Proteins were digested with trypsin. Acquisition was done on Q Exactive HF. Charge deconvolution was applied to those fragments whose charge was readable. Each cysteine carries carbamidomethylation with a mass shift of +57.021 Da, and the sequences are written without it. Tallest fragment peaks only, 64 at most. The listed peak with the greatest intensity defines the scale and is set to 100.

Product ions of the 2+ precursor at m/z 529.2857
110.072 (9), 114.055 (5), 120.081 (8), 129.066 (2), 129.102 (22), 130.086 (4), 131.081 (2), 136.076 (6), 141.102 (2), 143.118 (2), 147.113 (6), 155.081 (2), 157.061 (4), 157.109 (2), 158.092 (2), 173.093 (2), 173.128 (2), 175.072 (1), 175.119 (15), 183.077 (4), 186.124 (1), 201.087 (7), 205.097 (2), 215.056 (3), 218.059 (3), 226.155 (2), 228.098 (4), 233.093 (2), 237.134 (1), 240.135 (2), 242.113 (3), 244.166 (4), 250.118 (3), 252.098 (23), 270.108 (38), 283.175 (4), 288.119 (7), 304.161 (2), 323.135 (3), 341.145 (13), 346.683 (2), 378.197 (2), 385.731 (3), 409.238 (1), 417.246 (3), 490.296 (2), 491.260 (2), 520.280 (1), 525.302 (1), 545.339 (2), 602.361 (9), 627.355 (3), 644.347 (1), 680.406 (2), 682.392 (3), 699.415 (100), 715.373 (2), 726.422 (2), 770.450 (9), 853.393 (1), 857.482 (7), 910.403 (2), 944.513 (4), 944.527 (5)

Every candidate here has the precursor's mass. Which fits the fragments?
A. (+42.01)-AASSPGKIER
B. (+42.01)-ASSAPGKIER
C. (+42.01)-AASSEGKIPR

Answer: B
Looking at matched b and y ions, we get 8 for A, 13 for B and 4 for C.

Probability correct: 99%
Peak assignments:
114.055,b1+
155.081,int. PG
157.061,int. SS-H2O
157.109,y1-H2O+
158.092,y1-NH3+
173.093,a2+
175.072,int. SS
175.119,y1+
183.077,b2-H2O+
186.124,int. GK
201.087,b2+
270.108,b3-H2O+
283.175,int. PGK
288.119,b3+
304.161,y2+
341.145,b4-H2O+
385.731,y7++
417.246,y3+
520.280,parent-H2O++
525.302,int. PGKIE
545.339,y4+
602.361,y5+
682.392,y6-NH3+
699.415,y6+
770.450,y7+
857.482,y8+
944.513,y9+